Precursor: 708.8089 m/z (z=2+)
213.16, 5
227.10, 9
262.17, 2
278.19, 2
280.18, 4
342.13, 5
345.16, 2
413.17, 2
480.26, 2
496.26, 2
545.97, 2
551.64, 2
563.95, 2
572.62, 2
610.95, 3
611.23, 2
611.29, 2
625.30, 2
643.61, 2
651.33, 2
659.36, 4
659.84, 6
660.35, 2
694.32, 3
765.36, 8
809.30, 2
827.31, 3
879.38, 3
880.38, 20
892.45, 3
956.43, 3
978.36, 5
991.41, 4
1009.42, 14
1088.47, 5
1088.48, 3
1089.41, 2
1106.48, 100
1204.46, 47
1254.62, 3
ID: VIPEDAS[+79.9663]ESEEK[+4.0251]
Certainty: very high, 98%
Calculated monoisotopic mass: 1415.6007 Da
Precursor mass error: +1.8 ppm
Intensity explained: 76%
Bonds covered: 4 of 11
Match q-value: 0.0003
Protein: Activity-dependent neuroprotector homeobox protein (ADNP, Q9H2P0)
Protein positions: 915-926
Species: Homo sapiens
Stretches of unproven order: V1-I2, P3-E4, D5-E8, S9-E10, E11-K12
Fragment matches: 1106.48 y10-98 | 1204.46 y10 | 880.38 y8-98 | 1009.42 y9-98 | 227.10 internal PE | 765.36 y7-98 | 342.13 internal PED | 978.36 y8 | 213.16 b2 | 280.18 y2 | 496.26 y4 | 262.17 y2-18 | 413.17 internal PEDA

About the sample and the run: The sample is from Homo sapiens. The proteins were cleaved with trypsin. The instrument in this experiment was Q Exactive HF-X. The peak lists were processed by MaxQuant, which moves fragments of known charge to their 1+ m/z.